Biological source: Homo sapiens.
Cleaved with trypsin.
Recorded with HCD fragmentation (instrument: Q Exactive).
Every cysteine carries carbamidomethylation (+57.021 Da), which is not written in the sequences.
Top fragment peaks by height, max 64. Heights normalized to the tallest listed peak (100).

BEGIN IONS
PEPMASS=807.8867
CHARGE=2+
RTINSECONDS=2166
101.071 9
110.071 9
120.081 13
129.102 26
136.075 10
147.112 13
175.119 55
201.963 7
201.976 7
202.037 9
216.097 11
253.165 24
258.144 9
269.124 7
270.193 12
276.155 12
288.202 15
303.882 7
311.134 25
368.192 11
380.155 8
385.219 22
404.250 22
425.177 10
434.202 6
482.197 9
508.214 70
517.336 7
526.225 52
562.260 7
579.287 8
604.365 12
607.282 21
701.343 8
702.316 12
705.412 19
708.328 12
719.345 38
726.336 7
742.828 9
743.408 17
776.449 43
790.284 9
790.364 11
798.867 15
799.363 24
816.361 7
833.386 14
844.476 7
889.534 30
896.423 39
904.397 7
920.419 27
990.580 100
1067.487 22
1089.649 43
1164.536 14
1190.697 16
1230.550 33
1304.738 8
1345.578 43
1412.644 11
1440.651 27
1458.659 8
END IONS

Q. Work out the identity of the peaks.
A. y(1) +R (175.119), y(6) (719.345), y(7) +N (833.386), y(8) +S (920.419), y(9) +F (1067.487), y(10) +Y (1230.550), y(11) +D (1345.578), b(2) +LR (270.193), b(3) +D (385.219), b(7) (896.423), b(10) +PGN (1164.536), b(12) +FE (1440.651), y(3)-NH3 (434.202), y(6)-NH3 (702.316), y(7)-NH3 (816.361), y(12)-NH3++ (742.828), b(2)-NH3 (253.165), b(3)-NH3 (368.192), internal NPG (269.124), F immonium (120.081), Y immonium (136.075)

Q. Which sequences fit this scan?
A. LRDYFSNPGNFER
Probability correct: 99%

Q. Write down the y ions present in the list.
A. y1, y6, y7, y8, y9, y10 and y11.